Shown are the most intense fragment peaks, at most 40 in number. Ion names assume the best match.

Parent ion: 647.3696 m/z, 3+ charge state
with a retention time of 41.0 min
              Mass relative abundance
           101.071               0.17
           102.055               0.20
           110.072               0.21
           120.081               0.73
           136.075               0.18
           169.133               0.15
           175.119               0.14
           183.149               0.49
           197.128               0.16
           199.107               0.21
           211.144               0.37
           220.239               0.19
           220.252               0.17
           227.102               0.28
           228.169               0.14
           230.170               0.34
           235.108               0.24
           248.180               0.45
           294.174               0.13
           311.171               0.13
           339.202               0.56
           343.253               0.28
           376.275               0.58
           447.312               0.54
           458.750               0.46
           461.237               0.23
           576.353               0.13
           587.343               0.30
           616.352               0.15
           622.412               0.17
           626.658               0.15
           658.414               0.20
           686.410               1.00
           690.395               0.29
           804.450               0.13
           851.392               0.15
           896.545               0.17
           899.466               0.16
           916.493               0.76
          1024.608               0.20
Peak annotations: 376.275 y1, 447.312 y2, 576.353 y3, 690.395 y4, 916.493 y6, 458.750 y6(2+), 343.253 b1, 587.343 b3, 686.410 b4, 896.545 b6, 1024.608 b7, 899.466 y6-NH3, 622.412 b4-CH4SO, 658.414 a4, 169.133 internal-VP-CO, 183.149 internal-PL-CO, 197.128 internal-VP, 199.107 internal-PE-CO, 211.144 internal-PL, 227.102 internal-PE, 339.202 internal-PLQ, 101.071 immonium Q, 102.055 immonium E, 230.170 tag ion
Peptide call: [TMT6plex]-LPM[Oxidation]VPLQPENEAK[TMT6plex] (0.99)
Formula: C81[13C]8H148N18[15N]2O25S
Theoretical neutral mass: 1939.0854 Da
Mass error: +0.8 ppm
Share of listed intensity explained: 70%
Bond coverage: 9 of 12
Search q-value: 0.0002
Protein: 4-hydroxy-tetrahydrodipicolinate synthase (dapA, A0A6P1ZDE2)
Location: 269-281
Taxon: Oceanidesulfovibrio marinus
Neutral mass: 1939.087 Da
Order taken from the database: P2-M3, P5-L6, P8-E9

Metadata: organism=Oceanidesulfovibrio marinus. The sample: run type: fraction series; strain: CS1; material: cells. The protein sample was treated with trypsin for digestion. Instrument used: Q Exactive Plus. Fragmentation used: HCD.